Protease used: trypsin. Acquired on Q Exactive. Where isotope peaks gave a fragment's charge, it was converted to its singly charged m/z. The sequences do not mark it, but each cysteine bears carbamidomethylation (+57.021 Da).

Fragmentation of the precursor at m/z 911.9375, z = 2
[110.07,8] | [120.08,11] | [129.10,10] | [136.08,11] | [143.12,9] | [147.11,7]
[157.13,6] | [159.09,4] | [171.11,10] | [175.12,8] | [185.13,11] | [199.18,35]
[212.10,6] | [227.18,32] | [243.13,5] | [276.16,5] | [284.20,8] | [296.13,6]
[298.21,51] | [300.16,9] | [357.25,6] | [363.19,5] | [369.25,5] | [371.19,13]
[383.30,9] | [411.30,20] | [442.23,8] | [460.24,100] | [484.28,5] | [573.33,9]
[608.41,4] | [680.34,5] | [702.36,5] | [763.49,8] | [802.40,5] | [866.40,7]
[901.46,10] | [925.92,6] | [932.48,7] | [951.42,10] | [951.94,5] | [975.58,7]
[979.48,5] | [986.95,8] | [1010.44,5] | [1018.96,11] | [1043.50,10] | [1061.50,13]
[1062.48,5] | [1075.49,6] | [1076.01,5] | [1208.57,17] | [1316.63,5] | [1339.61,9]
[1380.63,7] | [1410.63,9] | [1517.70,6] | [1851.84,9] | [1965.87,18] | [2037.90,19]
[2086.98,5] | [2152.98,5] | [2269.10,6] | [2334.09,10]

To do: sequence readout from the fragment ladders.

Taking the precursor at m/z 911.9375 with its charge of 2+, we get a neutral mass of 1821.860 Da.

The y ladder begins at 19.018 (water plus a proton) and is read from the C-terminus:
y1 147.11: +128.09 = K
y2 276.16: +129.05 = E
y3 363.19: +87.03 = S
y4 460.24: +97.05 = P
y5 573.33: +113.09 = L/I
y6 702.36: +129.03 = E
y8 901.46: +199.10 = a gap that could be A + Q
y9 1061.50: +160.04 = C(+57.02)
y10 1208.57: +147.07 = F
y11 1339.61: +131.04 = M
y12 1410.63: +71.02 = A
Spacing between the final y ion and MH+: 412.24 = a stretch of undetermined residues

b fragments, read from the N-terminus, starting with one proton (1.007):
b2 171.11: +170.10 = a gap that could be A + V, or G + L/I
b3 284.20: +113.09 = L/I
b5 484.28: +200.08 = a gap that could be A + E

Across the two ladders, b 284.20 to the complement of y 1410.63: 129.04 = E

That gives (170.10 Da)LEAMFC(199.10 Da)ELPSEK; these steps do not settle the rest. Each L may be isoleucine.

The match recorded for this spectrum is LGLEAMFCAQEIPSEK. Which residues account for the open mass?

The gap of 170.10 is LG, calculated 170.106.
The gap of 199.10 is AQ, calculated 199.096.
Its calculated mass is 1821.864 Da, and the precursor gives 1821.860.

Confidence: very strong
Assigned peaks:
  120.08 immonium F
  129.10 y1-H2O
  143.12 a2
  147.11 y1
  171.11 b2
  276.16 y2
  284.20 b3
  300.16 internal GLE
  363.19 y3
  371.19 internal QEI
  442.23 y4-H2O
  460.24 y4
  484.28 b5
  573.33 y5
  702.36 y6
  901.46 y8
  1061.50 y9
  1208.57 y10
  1339.61 y11
  1410.63 y12